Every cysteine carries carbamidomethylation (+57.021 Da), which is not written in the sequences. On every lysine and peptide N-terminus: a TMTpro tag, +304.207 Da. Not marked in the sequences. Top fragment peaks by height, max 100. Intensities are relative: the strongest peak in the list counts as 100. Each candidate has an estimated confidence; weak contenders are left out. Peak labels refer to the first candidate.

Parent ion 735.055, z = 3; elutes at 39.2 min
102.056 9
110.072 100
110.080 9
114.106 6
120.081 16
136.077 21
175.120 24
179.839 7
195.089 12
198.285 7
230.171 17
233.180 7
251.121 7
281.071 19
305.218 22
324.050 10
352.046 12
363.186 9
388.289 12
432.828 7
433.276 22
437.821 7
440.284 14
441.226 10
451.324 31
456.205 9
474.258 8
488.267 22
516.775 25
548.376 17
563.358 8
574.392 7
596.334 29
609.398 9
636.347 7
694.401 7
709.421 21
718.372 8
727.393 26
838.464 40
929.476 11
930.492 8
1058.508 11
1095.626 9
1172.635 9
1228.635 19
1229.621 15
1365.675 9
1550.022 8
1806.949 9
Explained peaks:
m/z 175.120: y1
m/z 727.393: y6
m/z 929.476: y8
m/z 1058.508: y9
m/z 1228.635: y11
m/z 1365.675: y12
m/z 433.276: b1
m/z 596.334: b2
m/z 709.421: b3
m/z 838.464: b4
m/z 488.267: b5^2+
m/z 516.775: b6^2+
m/z 441.226: y3-NH3
m/z 195.089: internal HG
m/z 102.056: immonium E
m/z 110.072: immonium H
m/z 136.077: immonium Y
Candidate: QYLEHGLETTPTAPWR (99%)
Elemental formula: C94[13C]7H152N24[15N]2O29
Monoisotopic mass: 2202.1394 Da
Share of listed intensity explained: 54%
Backbone bonds with an ion: 10 of 15
Protein's organism: Mus musculus
Order not shown by the fragments: P11-W15

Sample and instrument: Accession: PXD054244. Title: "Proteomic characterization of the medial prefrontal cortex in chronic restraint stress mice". Sample organism: Mus musculus. Conditions of this sample: material: medial prefrontal cortex. Cleaved with trypsin. Run on Orbitrap Fusion Lumos.